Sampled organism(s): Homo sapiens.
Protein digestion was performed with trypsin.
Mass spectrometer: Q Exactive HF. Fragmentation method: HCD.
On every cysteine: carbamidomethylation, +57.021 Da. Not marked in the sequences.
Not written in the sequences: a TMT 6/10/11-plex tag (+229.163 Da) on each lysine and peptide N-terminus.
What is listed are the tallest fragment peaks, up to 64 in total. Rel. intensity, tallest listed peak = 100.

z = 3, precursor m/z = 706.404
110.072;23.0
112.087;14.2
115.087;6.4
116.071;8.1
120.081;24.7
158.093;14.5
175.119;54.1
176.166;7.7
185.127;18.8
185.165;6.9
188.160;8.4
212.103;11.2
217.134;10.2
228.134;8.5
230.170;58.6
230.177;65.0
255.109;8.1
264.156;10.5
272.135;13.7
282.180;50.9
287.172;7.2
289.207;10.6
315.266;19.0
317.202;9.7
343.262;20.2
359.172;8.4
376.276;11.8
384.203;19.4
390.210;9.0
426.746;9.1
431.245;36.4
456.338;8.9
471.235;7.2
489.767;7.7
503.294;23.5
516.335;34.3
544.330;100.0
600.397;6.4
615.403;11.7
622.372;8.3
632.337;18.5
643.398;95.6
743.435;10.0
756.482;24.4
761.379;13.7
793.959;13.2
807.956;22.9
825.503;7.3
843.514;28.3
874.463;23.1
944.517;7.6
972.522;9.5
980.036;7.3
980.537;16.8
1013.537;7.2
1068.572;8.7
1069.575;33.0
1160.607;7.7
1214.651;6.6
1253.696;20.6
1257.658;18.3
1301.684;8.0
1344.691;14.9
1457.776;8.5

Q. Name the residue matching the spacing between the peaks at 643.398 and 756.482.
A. Gap: 113.084 | Match: leucine or isoleucine (L/I) | Residue mass: 113.084

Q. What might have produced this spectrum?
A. SGGIVISPFRLEELTNR [confident]

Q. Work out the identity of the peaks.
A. imm. R-NH3 (112.09) | imm. F (120.08) | y1-NH3+ (158.09) | y1+ (175.12) | GGI internal (228.13) | intact tag (230.17) | y2-NH3+ (272.14) | a1+ (289.21) | b1+ (317.20) | y3+ (390.21) | b3+ (431.25) | y4+ (503.29) | a4+ (516.34) | b4+ (544.33) | a5+ (615.40) | b10++ (622.37) | y5+ (632.34) | b5+ (643.40) | b12++ (743.44) | b6+ (756.48) | y6+ (761.38) | b13++ (807.96) | b7-H2O+ (825.50) | b7+ (843.51) | y7+ (874.46) | y8-NH3+ (1013.54) | y9-NH3+ (1160.61) | y10-NH3+ (1257.66) | y11-NH3+ (1344.69) | y12-NH3+ (1457.78)

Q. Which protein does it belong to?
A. Coiled-coil domain-containing protein 6 (CCDC6, Q16204), residues 46 to 62.